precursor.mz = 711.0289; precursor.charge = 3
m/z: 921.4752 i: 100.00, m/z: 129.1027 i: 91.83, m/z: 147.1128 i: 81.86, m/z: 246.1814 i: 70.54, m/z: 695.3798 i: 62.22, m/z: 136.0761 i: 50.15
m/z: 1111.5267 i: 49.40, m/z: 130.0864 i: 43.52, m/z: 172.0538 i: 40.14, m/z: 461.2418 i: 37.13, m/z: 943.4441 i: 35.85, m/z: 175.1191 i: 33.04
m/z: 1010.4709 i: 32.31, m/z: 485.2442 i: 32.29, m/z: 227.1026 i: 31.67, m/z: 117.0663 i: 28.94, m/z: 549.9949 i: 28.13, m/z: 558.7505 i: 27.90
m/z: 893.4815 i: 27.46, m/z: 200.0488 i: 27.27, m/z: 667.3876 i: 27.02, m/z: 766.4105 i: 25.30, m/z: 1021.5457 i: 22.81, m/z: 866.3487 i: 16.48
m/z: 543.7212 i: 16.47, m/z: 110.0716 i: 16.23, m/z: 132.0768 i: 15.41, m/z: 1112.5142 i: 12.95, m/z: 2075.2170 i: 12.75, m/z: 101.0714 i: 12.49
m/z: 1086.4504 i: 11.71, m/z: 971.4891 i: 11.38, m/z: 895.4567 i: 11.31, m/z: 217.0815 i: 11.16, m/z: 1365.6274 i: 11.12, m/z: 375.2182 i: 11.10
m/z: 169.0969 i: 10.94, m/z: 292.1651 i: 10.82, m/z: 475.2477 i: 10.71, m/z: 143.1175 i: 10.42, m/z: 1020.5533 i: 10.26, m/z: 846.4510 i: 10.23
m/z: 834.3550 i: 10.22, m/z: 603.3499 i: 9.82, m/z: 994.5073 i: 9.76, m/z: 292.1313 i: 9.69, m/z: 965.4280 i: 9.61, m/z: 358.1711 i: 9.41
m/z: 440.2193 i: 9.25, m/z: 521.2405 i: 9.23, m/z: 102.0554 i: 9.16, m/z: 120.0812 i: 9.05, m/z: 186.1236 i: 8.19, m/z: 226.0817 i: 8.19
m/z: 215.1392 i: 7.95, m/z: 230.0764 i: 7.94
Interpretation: (cam)-SPSRPLPEVTDEYKNDVK 70%
Assigned peaks:
y1 +K	147.1128
y2 +V	246.1814
y4 +ND	475.2477
y5 +K	603.3499
y6 +Y	766.4105
y7 +E	895.4567
y8 +D	1010.4709
y9 +T	1111.5267
b4	485.2442
b6 +PL	695.3798
b8 +PE	921.4752
b8++	461.2418
b9 +V	1020.5533
b16++	943.4441
y1-H2O	129.1027
y1-NH3	130.0864
a1	117.0663
a6	667.3876
a8	893.4815
int(TD)	217.0815
int(PE)	227.1026
int(ND)	230.0764
int(YK)	292.1651
int(KND)	358.1711
Imm-E	102.0554
Imm-Y	136.0761

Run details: The sample was taken from Mus musculus. Sample conditions: material: intestinal crypt protein extract; treatment: circDmbt1 RNA probe pull-down; extract: biotin RNA probe pull-down eluate. Protease used: trypsin. Precursors were fragmented using HCD; instrument: Q Exactive.